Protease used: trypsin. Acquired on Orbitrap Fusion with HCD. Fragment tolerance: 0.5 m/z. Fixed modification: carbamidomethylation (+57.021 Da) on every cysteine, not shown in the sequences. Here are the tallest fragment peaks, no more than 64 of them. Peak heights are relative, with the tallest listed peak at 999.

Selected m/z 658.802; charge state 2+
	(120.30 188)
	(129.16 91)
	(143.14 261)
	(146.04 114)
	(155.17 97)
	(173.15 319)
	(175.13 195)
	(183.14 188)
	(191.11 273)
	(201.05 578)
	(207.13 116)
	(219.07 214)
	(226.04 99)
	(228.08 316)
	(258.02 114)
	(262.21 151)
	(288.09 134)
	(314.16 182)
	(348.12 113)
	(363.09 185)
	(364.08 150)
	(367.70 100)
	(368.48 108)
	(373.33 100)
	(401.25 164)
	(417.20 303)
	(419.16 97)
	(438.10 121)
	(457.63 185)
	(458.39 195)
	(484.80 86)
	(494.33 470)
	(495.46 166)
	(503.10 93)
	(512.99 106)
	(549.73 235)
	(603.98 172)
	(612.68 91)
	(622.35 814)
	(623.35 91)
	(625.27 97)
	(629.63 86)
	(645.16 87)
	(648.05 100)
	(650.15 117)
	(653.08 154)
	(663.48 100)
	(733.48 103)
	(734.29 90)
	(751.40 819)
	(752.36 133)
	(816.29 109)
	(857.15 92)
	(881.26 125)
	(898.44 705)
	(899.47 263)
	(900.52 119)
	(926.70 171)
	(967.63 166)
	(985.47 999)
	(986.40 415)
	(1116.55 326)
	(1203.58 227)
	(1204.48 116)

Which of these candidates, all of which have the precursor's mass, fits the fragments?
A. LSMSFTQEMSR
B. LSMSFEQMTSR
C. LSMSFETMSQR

B fits best.

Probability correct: 99%
Annotated peaks:
173.15: a2
175.13: y1
183.14: b2-H2O
201.05: b2
262.21: y2
314.16: b3-H2O
363.09: y3
401.25: b4-H2O
419.16: b4
494.33: y4
495.46: y4+i
622.35: y5
623.35: y5+i
751.40: y6
752.36: y6+i
898.44: y7
899.47: y7+i
985.47: y8
986.40: y8+i
1116.55: y9
1203.58: y10
1204.48: y10+i